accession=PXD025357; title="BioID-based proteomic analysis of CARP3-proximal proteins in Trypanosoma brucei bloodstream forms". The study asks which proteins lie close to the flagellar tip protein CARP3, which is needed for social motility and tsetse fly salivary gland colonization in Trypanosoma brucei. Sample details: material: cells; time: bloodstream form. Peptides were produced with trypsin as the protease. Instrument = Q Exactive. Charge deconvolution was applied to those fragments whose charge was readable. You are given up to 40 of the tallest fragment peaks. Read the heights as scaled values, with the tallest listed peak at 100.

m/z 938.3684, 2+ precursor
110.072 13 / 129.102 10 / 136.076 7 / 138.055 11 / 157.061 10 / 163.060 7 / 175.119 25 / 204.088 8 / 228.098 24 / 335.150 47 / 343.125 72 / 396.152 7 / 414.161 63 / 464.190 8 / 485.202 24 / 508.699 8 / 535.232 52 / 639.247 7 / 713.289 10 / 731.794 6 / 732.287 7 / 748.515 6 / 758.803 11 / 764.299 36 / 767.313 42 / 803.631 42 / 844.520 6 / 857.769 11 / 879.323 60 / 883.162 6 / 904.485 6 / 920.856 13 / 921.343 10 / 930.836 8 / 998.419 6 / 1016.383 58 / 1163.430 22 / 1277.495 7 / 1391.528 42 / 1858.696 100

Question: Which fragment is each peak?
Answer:
175.119 y1
335.150 y2
464.190 y3
535.232 y4
764.299 y6
879.323 y7
1016.383 y8
508.699 y8²⁺
1277.495 y10
639.247 y10²⁺
1391.528 y11
731.794 y12²⁺
767.313 y13²⁺
157.061 b1
228.098 b2
343.125 b3
414.161 b4
485.202 b5
713.289 b7
758.803 y13-NH3²⁺
396.152 b4-H2O
110.072 imm. H

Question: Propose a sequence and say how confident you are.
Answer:
* [Formyl]-QADAANNFHDNDAEC[Carbamidomethyl]R - 90%

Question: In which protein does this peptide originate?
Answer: Variant surface glycoprotein MITAT 1.2 (P26332), residues 199 to 214.